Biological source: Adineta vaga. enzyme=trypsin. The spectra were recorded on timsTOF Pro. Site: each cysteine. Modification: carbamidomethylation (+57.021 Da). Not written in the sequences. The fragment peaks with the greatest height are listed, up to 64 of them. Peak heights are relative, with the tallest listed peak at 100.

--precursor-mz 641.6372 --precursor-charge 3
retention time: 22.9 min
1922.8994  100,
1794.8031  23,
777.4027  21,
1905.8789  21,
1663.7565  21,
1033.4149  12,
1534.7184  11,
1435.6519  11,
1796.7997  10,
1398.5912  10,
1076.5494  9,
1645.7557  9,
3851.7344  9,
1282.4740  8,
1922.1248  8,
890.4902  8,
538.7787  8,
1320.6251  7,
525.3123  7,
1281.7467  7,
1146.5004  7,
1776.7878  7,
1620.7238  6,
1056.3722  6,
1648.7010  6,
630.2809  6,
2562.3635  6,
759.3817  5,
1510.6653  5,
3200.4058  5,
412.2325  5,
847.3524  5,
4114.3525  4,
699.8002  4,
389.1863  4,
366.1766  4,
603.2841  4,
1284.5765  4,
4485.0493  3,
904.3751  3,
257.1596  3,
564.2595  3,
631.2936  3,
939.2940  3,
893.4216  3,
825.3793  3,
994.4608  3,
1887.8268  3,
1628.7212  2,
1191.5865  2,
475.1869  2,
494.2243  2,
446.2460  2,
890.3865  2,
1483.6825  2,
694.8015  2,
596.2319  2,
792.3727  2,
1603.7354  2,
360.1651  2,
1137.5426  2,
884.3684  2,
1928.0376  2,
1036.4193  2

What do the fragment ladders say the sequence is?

In neutral form, the 3+ precursor at m/z 641.6372 has a mass of 1921.890 Da.

y series read C-terminus first; origin at water plus a proton (19.018):
y? 412.2325: +393.2147 = residues not identified by this step
y? 525.3123: +113.0798 = L/I
y? 777.4027: +252.0904 = tentatively D + H, order unknown
y? 890.4902: +113.0875 = L/I
y? 1076.5494: +186.0592 = tentatively A + D, or E + G, order unknown
y? 1191.5865: +115.0371 = D
y? 1320.6251: +129.0386 = E
y? 1435.6519: +115.0268 = D
y? 1534.7184: +99.0665 = V
y? 1663.7565: +129.0381 = E
y? 1794.8031: +131.0466 = M
Last y -> MH+ (whole peptide): 128.09 = K

b series (read from the N-terminus; start 1.007, a proton):
b? 389.1863: +388.1790 = residues not identified by this step
b? 603.2841: +214.0978 = tentatively D + V, order unknown
b? 847.3524: +244.0683 = tentatively D + E, or M(+15.99) + P, order unknown
b? 904.3751: +57.0227 = G
b? 1033.4149: +129.0398 = E
b? 1146.5004: +113.0855 = L/I
b? 1398.5912: +252.0908 = tentatively D + H, order unknown
b? 1776.7878: +378.1966 = residues not identified by this step
(MH+ - H2O) less the final b ion: 128.10 = K

Joining the ladders at b 1776.7878 and y 412.2325: 265.12 = tentatively H + Q, order unknown

These singly charged ions give only part of the sequence: KMEVDEDGEL<252.0908>L<265.12>K. Leu and Ile weigh the same, so both are written L.

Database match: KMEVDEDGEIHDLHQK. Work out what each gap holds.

252.0908 Da is HD, whose residues add up to 252.086.
265.12 Da is HQ, whose residues add up to 265.117.
Peptide mass: 1921.884 Da (calculated).

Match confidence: confident
Assigned peaks:
m/z 1922.8994: precursor
m/z 1794.8031: y15
m/z 777.4027: y6
m/z 1663.7565: y14
m/z 1033.4149: b9
m/z 1534.7184: y13
m/z 1435.6519: y12
m/z 1398.5912: b12
m/z 1076.5494: y9
m/z 1645.7557: y14-H2O
m/z 890.4902: y7
m/z 538.7787: y9++
m/z 1320.6251: y11
m/z 525.3123: y4
m/z 1146.5004: b10
m/z 1776.7878: b15
m/z 759.3817: y6-H2O
m/z 412.2325: y3
m/z 847.3524: b7
m/z 699.8002: b12++
m/z 389.1863: b3
m/z 366.1766: int. IHD
m/z 603.2841: b5
m/z 904.3751: b8
m/z 257.1596: y2-H2O
m/z 1191.5865: y10
m/z 475.1869: int. MEVD